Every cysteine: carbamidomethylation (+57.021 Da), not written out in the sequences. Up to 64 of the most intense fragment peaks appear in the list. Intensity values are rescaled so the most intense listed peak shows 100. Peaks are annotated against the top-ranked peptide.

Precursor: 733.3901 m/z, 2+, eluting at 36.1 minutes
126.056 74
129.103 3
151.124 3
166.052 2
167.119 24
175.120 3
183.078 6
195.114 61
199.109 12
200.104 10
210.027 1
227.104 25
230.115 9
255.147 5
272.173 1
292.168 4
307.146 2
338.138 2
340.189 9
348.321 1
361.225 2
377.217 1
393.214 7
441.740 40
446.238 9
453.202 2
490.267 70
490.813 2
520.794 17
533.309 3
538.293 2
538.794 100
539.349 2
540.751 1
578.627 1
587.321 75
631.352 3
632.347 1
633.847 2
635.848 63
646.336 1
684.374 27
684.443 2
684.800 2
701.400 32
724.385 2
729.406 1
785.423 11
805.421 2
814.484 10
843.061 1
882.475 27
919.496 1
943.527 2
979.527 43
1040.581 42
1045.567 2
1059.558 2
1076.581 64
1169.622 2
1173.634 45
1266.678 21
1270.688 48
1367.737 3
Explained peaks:
175.12  y1
183.08  b2-NH3
200.10  b2
340.19  internal-PEL
377.22  y3
453.20  internal-PEPE
520.79  y10++
533.31  y5
587.32  y6-NH3
633.85  y12++
684.37  y7-NH3
701.40  y7
724.39  parent-H2O++
814.48  y8
943.53  y9
1040.58  y10
1169.62  y11
1266.68  y12
Match: AQPEPELPAGVTTR, probability 0.90
Modifications: none
Elemental formula: C63H104N18O22
Theoretical neutral mass: 1464.7573 Da
Error: +5.7 ppm
Share of listed intensity explained: 25%
Species: Trichoplusia ni
Precursor neutral mass: 1464.766 Da

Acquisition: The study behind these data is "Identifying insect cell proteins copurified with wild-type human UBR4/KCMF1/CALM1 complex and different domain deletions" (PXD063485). Sample source (organism): Trichoplusia ni. The sample: strain: High Five cells; material: purified recombinant human UBR4/KCMF1/CALM1 complex with copurified insect proteins; extract: HisTrap affinity and size-exclusion purification. The protein sample was treated with trypsin for digestion. Instrument and fragmentation method: Orbitrap Exploris 480, HCD.